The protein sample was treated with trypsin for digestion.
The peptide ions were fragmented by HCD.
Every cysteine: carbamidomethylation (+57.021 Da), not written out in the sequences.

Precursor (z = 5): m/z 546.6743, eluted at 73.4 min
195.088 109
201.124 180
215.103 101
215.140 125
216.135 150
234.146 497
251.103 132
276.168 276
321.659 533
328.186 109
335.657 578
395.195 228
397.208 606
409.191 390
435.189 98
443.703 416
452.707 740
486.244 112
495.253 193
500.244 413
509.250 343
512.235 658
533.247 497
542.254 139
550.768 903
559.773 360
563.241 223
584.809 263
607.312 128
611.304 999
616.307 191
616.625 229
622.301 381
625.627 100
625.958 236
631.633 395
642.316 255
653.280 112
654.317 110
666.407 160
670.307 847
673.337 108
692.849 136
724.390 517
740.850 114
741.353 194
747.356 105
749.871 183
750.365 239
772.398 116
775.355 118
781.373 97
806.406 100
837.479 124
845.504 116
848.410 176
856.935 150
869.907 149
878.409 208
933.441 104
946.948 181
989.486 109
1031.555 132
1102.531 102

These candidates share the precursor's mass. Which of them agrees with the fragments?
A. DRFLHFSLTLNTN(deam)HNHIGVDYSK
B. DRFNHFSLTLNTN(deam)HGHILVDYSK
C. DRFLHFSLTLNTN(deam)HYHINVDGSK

(B)
The number of matched b and y ions is 4 for A, 26 for B and 1 for C.

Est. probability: 0.98
Peak annotations: 195.088 int HG, 201.124 int SL, 215.103 int VD, 215.140 int LT, 216.135 y2-18, 234.146 y2, 251.103 int YS, 328.186 int LVD, 335.657 b5^2, 397.208 y3, 409.191 b6^2, 443.703 b7-18^2, 452.707 b7^2, 500.244 y13^3, 509.250 b8^2, 512.235 y4, 533.247 b4, 550.768 b9-18^2, 559.773 b9^2, 584.809 y10^2, 607.312 b10-18^2, 611.304 y5, 631.633 b16^3, 642.316 y11^2, 653.280 b5-17, 670.307 b5, 673.337 b11^2, 692.849 y12^2, 724.390 y6, 741.353 y13-17^2, 749.871 y13^2, 781.373 b13^2, 806.406 y14^2, 837.479 y7, 856.935 y15^2, 869.907 b15-17^2, 878.409 b15^2, 946.948 b16^2, 1031.555 y9